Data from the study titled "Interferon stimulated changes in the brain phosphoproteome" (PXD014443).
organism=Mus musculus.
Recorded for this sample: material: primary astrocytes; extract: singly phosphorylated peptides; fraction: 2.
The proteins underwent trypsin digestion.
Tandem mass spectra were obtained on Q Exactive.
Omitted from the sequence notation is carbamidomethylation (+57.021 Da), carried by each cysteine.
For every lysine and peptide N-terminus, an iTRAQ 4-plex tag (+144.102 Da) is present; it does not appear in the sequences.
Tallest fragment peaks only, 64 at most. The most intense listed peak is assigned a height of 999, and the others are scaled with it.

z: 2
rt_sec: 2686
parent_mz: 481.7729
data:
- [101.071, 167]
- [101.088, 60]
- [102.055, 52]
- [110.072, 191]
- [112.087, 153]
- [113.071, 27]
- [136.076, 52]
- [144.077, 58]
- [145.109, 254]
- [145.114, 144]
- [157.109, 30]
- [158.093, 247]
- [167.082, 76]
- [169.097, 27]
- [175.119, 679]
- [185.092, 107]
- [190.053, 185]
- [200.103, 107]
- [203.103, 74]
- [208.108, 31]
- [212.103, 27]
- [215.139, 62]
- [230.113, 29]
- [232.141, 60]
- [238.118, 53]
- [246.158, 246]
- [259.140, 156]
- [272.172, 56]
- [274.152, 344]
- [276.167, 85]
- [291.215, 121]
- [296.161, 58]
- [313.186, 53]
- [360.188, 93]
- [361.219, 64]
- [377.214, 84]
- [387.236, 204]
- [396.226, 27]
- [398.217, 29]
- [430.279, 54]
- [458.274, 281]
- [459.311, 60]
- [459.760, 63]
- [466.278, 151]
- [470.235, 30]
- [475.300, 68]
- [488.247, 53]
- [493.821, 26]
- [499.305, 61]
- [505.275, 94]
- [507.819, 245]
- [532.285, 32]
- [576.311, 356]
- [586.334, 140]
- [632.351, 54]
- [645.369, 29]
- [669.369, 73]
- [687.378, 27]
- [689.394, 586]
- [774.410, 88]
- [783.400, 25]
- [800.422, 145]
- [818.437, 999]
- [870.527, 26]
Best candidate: ELAQTTR [0.99]
Mods: only the fixed ones | Formula: C37[13C]3H71N12[15N]O14 | Monoisotopic mass: 961.5314 Da | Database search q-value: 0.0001 | Observed mass: 961.531 Da | Residues the ladder does not order: none
Annotated peaks: 101.071 imm. Q | 102.055 imm. E | 112.087 imm. R-17 | 145.109 cleaved tag | 157.109 y_1-18 | 158.093 y_1-17 | 175.119 y_1 | 185.092 int(TT-18) | 200.103 int(AQ) | 203.103 int(TT) | 212.103 int(QT-18) | 230.113 int(QT) | 246.158 a_1 | 259.140 y_2-17 | 274.152 b_1 | 276.167 y_2 | 313.186 int(LAQ) | 360.188 y_3-17 | 377.214 y_3 | 387.236 b_2 | 430.279 a_3 | 458.274 b_3 | 488.247 y_4-17 | 505.275 y_4 | 576.311 y_5 | 586.334 b_4 | 669.369 b_5-18 | 687.378 b_5 | 689.394 y_6